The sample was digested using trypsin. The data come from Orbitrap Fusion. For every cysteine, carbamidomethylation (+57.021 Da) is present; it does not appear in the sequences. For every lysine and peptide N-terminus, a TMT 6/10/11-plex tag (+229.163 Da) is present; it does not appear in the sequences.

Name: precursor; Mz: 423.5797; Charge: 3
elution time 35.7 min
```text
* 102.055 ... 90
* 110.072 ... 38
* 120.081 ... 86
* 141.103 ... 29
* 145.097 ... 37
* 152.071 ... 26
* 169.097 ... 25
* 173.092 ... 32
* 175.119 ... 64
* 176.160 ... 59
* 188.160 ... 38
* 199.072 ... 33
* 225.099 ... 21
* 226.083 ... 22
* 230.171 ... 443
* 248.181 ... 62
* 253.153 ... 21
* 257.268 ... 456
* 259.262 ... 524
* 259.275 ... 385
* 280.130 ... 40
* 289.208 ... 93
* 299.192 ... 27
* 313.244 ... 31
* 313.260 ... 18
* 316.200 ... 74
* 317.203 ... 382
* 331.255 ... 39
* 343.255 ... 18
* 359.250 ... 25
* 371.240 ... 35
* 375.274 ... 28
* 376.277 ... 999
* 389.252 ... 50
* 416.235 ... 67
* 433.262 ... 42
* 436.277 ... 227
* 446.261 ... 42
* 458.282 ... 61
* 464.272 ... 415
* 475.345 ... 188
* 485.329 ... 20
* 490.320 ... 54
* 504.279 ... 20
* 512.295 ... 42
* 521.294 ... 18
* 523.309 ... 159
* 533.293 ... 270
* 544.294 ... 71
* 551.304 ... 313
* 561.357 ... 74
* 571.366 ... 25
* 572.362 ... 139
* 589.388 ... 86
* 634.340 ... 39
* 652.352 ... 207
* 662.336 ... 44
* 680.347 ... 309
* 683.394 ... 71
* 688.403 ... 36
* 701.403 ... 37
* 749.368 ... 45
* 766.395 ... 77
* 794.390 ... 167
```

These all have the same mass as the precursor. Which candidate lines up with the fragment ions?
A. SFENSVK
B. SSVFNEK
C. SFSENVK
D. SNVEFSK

Answer: C (SFSENVK).

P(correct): 99%
Peaks accounted for: {"imm E": 102.055, "imm F": 120.081, "tag ion": 230.171, "a1": 289.208, "b1": 317.203, "y1-NH3": 359.250, "y1": 376.277, "a2": 436.277, "b2-H2O": 446.261, "b2": 464.272, "y2": 475.345, "a3": 523.309, "b3-H2O": 533.293, "b3": 551.304, "y3-NH3": 572.362, "y3": 589.388, "a4": 652.352, "b4-H2O": 662.336, "b4": 680.347, "y4-NH3": 701.403, "a5": 766.395, "b5": 794.390}